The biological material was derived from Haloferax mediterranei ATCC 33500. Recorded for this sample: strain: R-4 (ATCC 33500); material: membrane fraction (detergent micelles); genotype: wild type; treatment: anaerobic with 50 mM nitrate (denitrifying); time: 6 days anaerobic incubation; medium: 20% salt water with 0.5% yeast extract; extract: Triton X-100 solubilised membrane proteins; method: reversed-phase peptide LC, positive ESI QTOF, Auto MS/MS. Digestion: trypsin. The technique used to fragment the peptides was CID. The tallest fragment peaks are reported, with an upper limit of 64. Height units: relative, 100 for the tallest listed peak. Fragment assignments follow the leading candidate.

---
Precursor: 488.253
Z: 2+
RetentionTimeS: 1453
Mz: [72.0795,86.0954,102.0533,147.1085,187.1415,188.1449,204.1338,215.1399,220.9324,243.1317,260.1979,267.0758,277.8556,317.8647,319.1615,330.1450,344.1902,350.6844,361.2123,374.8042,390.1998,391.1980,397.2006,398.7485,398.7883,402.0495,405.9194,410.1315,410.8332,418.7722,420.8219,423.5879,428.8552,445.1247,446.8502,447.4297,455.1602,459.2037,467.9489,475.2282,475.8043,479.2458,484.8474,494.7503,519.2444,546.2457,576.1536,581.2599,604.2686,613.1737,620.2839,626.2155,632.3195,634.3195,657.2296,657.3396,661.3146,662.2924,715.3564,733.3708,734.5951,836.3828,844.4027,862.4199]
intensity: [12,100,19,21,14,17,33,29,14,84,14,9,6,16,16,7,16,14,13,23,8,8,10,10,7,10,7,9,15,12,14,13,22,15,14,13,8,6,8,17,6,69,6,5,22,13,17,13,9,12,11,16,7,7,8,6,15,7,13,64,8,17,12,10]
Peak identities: 204.1338 (y2 +GK), 319.1615 (y3 +D), 390.1998 (y4 +A), 519.2444 (y5 +E), 632.3195 (y6 +L), 733.3708 (y7 +T), 862.4199 (y8 +E), 243.1317 (b2 +IE), 657.3396 (b6), 715.3564 (y7-H2O), 844.4027 (y8-H2O), 215.1399 (a2), 479.2458 (p-H2O^2+), 86.0954 (immonium L/I), 102.0533 (immonium E)
Putative IDs:
  IETLEADGK - 99%
Modifications: none
Calculated monoisotopic mass: 974.4920 Da
Source protein: Glycerol kinase (glpK, I3R4Z8)
Species: Haloferax mediterranei
Order taken from the database: G8-K9